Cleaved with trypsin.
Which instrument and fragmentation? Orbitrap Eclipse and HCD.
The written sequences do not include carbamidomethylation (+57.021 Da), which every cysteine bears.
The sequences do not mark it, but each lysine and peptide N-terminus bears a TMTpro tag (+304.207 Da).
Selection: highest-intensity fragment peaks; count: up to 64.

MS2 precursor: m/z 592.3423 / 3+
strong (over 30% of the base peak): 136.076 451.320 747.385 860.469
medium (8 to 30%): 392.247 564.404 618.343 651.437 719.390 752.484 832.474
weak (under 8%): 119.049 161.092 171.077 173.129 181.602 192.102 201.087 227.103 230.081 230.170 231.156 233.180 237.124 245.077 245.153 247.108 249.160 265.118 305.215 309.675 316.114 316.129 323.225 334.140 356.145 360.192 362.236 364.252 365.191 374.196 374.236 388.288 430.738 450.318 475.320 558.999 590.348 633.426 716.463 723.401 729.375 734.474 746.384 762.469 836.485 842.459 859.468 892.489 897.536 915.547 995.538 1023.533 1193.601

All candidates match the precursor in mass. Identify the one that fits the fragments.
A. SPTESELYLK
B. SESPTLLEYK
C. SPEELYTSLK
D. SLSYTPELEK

Answer: C

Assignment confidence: 99%
Ion assignments: 136.076 is immonium Y, 227.103 is int PE, 237.124 is int YT-28, 247.108 is int YT-18, 265.118 is int YT, 305.215 is whole tag, 356.145 is int PEE, 364.252 is a1, 392.247 is b1, 451.320 is y1, 564.404 is y2, 590.348 is a3, 618.343 is b3, 633.426 is y3-18, 651.437 is y3, 719.390 is a4, 729.375 is b4-18, 734.474 is y4-18, 747.385 is b4, 752.484 is y4, 832.474 is a5, 842.459 is b5-18, 860.469 is b5, 897.536 is y5-18, 915.547 is y5, 995.538 is a6, 1023.533 is b6, 1193.601 is b8-18